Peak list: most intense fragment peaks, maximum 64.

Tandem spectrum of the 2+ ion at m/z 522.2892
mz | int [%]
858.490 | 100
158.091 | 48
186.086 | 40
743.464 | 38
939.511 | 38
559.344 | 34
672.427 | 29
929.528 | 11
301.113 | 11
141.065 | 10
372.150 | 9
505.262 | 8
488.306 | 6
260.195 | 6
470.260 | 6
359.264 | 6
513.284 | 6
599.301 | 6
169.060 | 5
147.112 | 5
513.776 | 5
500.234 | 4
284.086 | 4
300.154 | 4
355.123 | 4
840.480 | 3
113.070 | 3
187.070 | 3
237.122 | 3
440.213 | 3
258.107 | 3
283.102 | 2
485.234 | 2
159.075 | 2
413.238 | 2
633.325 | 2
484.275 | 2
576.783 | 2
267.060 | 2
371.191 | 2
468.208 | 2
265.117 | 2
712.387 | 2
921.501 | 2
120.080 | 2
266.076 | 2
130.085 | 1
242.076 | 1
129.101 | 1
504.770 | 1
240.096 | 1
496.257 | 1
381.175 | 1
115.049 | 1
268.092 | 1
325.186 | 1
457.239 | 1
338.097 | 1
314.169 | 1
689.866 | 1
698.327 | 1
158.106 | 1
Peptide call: NADALAEVLK
Match probability: 0.99
Chemical formula: C45H78N12O16
Peak annotations: 129.101 (y1-H2O); 130.085 (y1-NH3); 147.112 (y1); 158.091 (a2); 159.075 (int(AD-CO)); 169.060 (b2-NH3); 186.086 (b2); 187.070 (int(AD)); 258.107 (int(ADA)); 260.195 (y2); 283.102 (b3-H2O); 284.086 (b3-NH3); 300.154 (int(DAL)); 301.113 (b3); 314.169 (int(LAE)); 355.123 (b4-NH3); 359.264 (y3); 371.191 (int(ADAL)); 372.150 (b4); 413.238 (int(LAEV)); 457.239 (a5); 468.208 (b5-NH3); 485.234 (b5); 488.306 (y4); 513.284 (parent-H2O++); 513.776 (parent-NH3++); 559.344 (y5); 672.427 (y6); 743.464 (y7); 840.480 (y8-H2O); 858.490 (y8); 929.528 (y9)

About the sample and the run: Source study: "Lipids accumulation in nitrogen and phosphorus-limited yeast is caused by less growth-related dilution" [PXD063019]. Organisms in this study: Yarrowia lipolytica and Rhodotorula toruloides. Experimental condition: strain: IFO0880; material: cells; method: label-free data-dependent acquisition, Orbitrap Fusion Lumos. Digested with trypsin. Fragmentation = HCD.